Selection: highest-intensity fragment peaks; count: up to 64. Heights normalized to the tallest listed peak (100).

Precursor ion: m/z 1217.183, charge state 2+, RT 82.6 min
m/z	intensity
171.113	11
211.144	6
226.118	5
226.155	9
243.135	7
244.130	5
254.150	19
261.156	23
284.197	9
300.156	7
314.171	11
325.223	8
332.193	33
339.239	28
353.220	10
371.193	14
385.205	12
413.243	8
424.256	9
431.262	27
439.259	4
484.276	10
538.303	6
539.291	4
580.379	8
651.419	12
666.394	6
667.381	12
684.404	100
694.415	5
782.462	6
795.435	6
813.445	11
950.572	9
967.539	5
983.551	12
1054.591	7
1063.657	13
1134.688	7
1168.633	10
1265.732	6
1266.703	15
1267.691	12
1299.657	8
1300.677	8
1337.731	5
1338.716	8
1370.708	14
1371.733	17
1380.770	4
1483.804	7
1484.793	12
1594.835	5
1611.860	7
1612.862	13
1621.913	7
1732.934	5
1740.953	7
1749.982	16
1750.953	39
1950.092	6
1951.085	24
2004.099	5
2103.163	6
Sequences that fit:
#1 VAIEAPLKQIAMNAGLEPGVVANK, probability 0.99
Modified residues: none; Elemental formula: C108H185N29O32S; Cleavages seen: 17 of 23; Precursor neutral mass: 2432.351 Da; Order taken from the database: V1-A2, P6-L7, G15-L16, P18-V20, N23-K24
Matched peaks: 261.16 is y2+ +NK; 332.19 is y3+ +A; 431.26 is y4+ +V; 684.40 is y7+ +PGV; 813.45 is y8+ +E; 983.55 is y10+ +GL; 1054.59 is y11+ +A; 1168.63 is y12+ +N; 1370.71 is y14+ +AM; 1483.80 is y15+ +I; 1611.86 is y16+ +Q; 1950.09 is y19+ +PLK; 171.11 is b2+ +VA; 284.20 is b3+ +I; 413.24 is b4+ +E; 484.28 is b5+ +A; 694.42 is b7+ +PL; 950.57 is b9+ +KQ; 1063.66 is b10+ +I; 1134.69 is b11+ +A; 1265.73 is b12+ +M; 244.13 is y2-NH3+; 667.38 is y7-NH3+; 795.44 is y8-H2O+; 1594.84 is y16-NH3+; 2004.10 is y20-NH3+; 1732.93 is b17-NH3+; 211.14 is internal PL; 243.14 is internal IE; 254.15 is internal PGV; 300.16 is internal GLE; 314.17 is internal AIE; 339.24 is internal PLK; 353.22 is internal PGVV; 371.19 is internal AGLE; 424.26 is internal PGVVA; 538.30 is internal PGVVAN; 580.38 is internal PLKQI; 651.42 is internal PLKQIA; 1612.86 is y16+ 13C

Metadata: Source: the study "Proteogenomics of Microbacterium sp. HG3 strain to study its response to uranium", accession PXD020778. The origin of the sample is Microbacterium sp. Experimental condition: strain: HG3. Proteolysis: trypsin. Run on Q Exactive HF.